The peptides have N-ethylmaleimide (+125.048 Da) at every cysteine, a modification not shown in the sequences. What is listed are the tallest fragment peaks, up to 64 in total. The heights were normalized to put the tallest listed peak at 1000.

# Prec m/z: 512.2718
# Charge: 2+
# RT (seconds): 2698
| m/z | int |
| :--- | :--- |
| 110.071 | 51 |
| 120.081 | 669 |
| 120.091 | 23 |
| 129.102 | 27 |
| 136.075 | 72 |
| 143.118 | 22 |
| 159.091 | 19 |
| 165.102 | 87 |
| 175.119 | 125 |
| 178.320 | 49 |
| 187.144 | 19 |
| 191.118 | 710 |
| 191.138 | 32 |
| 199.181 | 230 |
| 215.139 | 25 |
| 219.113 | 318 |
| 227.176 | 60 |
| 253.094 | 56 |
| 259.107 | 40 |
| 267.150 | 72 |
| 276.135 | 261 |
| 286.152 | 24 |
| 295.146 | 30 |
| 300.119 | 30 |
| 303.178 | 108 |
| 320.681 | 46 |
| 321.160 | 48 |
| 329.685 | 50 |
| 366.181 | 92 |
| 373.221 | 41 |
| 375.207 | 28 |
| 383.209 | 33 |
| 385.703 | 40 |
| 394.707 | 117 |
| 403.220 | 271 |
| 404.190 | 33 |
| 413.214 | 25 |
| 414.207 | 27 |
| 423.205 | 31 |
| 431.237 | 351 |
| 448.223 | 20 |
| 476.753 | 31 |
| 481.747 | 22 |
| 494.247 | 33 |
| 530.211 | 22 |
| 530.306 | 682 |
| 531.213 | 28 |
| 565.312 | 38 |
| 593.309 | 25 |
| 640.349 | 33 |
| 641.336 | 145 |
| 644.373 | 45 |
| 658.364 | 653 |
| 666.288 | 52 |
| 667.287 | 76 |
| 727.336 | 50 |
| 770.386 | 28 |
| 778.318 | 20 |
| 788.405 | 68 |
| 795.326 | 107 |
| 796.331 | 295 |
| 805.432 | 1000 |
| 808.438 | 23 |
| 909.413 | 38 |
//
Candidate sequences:
1. AFFQVQQR	99%
Theoretical neutral mass: 1022.5298 Da; Bonds covered: 7 of 7; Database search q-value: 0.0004
Marked peaks: 805.432 = y6, 191.118 = a2, 530.306 = y4, 120.081 = immonium F, 658.364 = y5, 431.237 = y3, 219.113 = b2, 403.220 = y6^2, 276.135 = internal FQ, 641.336 = y5-NH3, 175.119 = y1, 394.707 = y6-NH3^2, 303.178 = y2, 366.181 = b3, 267.150 = internal FF-CO, 788.405 = y6-NH3, 329.685 = y5^2, 565.312 = a5, 476.753 = y7^2, 423.205 = internal FFQ, 295.146 = internal FF, 414.207 = y3-NH3, 593.309 = b5, 286.152 = y2-NH3

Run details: Species in the dataset: Yarrowia lipolytica and Rhodotorula toruloides. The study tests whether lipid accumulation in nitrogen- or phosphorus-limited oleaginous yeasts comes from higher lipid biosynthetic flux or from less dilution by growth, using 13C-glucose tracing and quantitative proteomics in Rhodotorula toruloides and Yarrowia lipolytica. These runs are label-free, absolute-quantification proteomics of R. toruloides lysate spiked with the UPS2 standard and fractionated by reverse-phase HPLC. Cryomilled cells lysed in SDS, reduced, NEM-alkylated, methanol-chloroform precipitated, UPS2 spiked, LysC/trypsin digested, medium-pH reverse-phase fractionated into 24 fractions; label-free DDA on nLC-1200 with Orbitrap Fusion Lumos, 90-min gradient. Sample conditions: strain: IFO0880; material: cells; method: label-free data-dependent acquisition, Orbitrap Fusion Lumos. Protease for the digest: trypsin. Frag. method: HCD.